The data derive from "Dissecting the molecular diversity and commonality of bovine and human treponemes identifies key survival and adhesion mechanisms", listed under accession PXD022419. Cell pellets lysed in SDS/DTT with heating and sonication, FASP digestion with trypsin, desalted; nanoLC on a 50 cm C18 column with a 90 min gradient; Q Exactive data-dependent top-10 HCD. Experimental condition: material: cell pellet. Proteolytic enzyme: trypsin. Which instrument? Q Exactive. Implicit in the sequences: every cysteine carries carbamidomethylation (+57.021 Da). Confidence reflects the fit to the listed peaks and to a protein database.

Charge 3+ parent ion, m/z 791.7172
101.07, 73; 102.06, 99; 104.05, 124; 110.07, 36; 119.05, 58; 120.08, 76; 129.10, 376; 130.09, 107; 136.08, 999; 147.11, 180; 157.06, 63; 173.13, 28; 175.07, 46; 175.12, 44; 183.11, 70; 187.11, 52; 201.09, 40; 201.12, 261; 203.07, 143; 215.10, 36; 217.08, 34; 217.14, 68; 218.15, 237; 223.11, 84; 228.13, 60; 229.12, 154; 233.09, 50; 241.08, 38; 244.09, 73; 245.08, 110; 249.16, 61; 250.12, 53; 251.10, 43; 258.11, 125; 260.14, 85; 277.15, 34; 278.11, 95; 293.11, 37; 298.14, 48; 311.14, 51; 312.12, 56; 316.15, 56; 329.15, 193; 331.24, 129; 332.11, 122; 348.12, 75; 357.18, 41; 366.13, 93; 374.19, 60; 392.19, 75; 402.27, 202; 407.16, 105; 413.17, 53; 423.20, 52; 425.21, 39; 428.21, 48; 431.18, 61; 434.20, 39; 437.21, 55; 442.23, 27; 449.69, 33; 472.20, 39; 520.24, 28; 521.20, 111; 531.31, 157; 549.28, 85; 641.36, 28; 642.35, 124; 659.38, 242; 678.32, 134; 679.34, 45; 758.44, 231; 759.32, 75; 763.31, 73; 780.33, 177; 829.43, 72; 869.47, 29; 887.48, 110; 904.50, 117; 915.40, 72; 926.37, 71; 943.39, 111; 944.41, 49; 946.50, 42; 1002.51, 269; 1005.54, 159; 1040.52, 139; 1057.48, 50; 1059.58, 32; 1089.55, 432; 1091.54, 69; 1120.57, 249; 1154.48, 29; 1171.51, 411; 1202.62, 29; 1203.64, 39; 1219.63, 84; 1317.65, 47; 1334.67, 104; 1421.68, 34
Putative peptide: MKNYNEYLDISDEVQEALAK (confidence 0.99)
Modifications: none
Elemental formula: C103H161N25O37S
Backbone bonds with an ion: 16 of 19
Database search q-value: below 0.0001
Protein: Pseudouridine-5'-phosphate glycosidase (yeiN, A0A0B7GQT0)
Residues: 1-20
Neutral mass: 2372.130 Da
Residues the ladder does not order: M1-K2, Y4-E6
Peak labels: Y immonium at 136.08, y10 at 1089.55, b9 at 1171.51, y1-H2O at 129.10, y9 at 1002.51, y2-NH3 at 201.12, y6 at 659.38, y2 at 218.15, y7 at 758.44, y4 at 402.27, internal QEA at 329.15, y1 at 147.11, b6 at 780.33, y5 at 531.31, internal LD at 229.12, internal SD at 203.07, y3 at 331.24, internal QE at 258.11, M immonium at 104.05, y6-NH3 at 642.35, internal SDE at 332.11, b7 at 943.39, internal NYNE at 521.20, internal DE at 245.08, y8 at 887.48, y1-NH3 at 130.09, internal YNE at 407.16, E immonium at 102.06, internal NY at 278.11, b2 at 260.14, Q immonium at 101.07, internal NE at 244.09, b6-NH3 at 763.31, a7 at 915.40, b7-NH3 at 926.37, internal YL-CO at 249.16, internal DISD at 431.18, b3 at 374.19, internal VQ at 228.13, internal DIS at 316.15, internal NY-CO at 250.12, internal QEA-H2O at 311.14, internal DIS-H2O at 298.14, internal VQEA at 428.21, y12 at 1317.65, internal SD-CO at 175.07, internal EVQ at 357.18, internal EA at 201.09, b7²⁺ at 472.20, internal EY at 293.11, internal DE-CO at 217.08, internal YL at 277.15, b9-NH3 at 1154.48, y8-H2O at 869.47, y11 at 1202.62, y6-H2O at 641.36, b8-NH3²⁺ at 520.24, internal QEAL at 442.23